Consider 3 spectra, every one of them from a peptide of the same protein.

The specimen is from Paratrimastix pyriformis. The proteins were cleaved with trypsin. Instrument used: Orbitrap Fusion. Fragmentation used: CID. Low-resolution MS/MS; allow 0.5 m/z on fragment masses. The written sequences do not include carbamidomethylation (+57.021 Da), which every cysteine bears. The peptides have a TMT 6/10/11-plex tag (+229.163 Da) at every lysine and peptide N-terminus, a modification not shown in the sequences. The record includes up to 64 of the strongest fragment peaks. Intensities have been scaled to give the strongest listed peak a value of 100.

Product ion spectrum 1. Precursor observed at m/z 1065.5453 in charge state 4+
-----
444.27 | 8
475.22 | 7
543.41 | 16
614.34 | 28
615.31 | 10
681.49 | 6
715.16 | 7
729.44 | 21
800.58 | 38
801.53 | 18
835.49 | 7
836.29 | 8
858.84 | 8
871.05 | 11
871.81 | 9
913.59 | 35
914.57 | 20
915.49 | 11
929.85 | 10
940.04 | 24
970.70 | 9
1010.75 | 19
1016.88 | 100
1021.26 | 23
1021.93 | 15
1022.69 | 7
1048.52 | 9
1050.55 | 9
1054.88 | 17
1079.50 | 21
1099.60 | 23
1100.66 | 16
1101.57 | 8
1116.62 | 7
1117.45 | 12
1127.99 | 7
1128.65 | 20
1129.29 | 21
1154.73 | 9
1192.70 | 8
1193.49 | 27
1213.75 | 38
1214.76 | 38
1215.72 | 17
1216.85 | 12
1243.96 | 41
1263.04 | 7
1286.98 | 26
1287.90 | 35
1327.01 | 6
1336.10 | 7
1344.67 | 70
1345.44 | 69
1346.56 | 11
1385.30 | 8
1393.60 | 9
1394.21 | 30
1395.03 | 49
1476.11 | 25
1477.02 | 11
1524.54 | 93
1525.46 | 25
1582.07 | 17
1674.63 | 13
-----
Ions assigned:
mz,ion
835.49,y15^2+
871.05,y16^2+
1021.26,y18^2+
681.49,y18^3+
1192.70,y21^2+
1393.60,y25^2+
929.85,y25^3+
1116.62,y30^3+
444.27,b2
543.41,b3
614.34,b4
800.58,b5
913.59,b6
970.70,b7
1099.60,b8
1213.75,b9
1395.03,b23^2+
1286.98,y23^2+ or b21-H2O^2+
615.31,b4 13C
801.53,b5 13C
914.57,b6 13C
1100.66,b8 13C
Match: TLVAWLGENPYVDSTEVDYHAAQQVLNRPTGEISTR [99%]

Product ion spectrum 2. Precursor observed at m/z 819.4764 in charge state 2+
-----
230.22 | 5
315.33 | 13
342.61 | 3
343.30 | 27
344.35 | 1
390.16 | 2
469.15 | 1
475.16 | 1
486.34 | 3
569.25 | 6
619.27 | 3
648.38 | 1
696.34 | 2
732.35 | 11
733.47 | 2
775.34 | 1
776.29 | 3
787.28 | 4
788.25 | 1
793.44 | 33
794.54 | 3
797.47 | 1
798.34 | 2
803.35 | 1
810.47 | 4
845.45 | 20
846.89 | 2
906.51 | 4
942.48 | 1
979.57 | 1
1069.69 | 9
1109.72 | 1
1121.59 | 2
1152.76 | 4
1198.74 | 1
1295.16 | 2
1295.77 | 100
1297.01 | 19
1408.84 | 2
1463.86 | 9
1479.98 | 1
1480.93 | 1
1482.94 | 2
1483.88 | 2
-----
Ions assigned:
mz,ion
486.34,y4
696.34,y6
793.44,y7
906.51,y8
1069.69,y9
1295.77,y11
343.30,b1
569.25,b3
732.35,b4
845.45,b5
1152.76,b8
1463.86,b11
776.29,y7-NH3
315.33,a1
810.47,prec-H2O^2+
733.47,b4 13C
794.54,y7 13C
Match: IPEYIPPLPVDR [99%]

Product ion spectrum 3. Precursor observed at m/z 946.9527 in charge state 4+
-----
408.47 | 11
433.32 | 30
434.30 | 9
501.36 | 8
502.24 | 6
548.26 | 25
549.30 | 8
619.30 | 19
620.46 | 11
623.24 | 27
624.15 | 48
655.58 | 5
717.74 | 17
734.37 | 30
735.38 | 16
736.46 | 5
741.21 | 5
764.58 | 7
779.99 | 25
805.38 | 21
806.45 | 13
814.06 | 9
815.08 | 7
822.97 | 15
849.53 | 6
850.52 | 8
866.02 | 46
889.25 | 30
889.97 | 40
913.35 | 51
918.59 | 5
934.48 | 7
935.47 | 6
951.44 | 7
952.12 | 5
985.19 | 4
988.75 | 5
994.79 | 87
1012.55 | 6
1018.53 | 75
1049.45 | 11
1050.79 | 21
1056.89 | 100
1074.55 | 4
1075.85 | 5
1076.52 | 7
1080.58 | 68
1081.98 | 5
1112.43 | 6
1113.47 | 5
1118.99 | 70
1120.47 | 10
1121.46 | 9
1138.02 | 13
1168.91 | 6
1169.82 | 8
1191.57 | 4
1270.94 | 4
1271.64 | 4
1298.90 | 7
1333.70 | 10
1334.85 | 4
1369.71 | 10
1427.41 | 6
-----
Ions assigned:
mz,ion
433.32,y2
548.26,y3
619.30,y4
734.37,y5
805.38,y6
934.48,y7
1049.45,y8
1120.47,y9
1191.57,y10
408.47,b3^2+
501.36,b5^2+
623.24,b7^2+
764.58,b10^2+
814.06,b11^2+
849.53,b12^2+
889.25,b21^3+
434.30,y2 13C
549.30,y3 13C
735.38,y5 13C
806.45,y6 13C
Match: LKDADEDPNAVAHEADADEEAADEADADGK [99%]

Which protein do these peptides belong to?
Myb-like domain-containing protein (PAPYR_9068, A0ABQ8U989).

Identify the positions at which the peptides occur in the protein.
TLVAWLGENPYVDSTEVDYHAAQQVLNRPTGEISTR (227-262), IPEYIPPLPVDR (347-358), LKDADEDPNAVAHEADADEEAADEADADGK (359-388).

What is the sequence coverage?
78 of 704 amino acid residues (11%).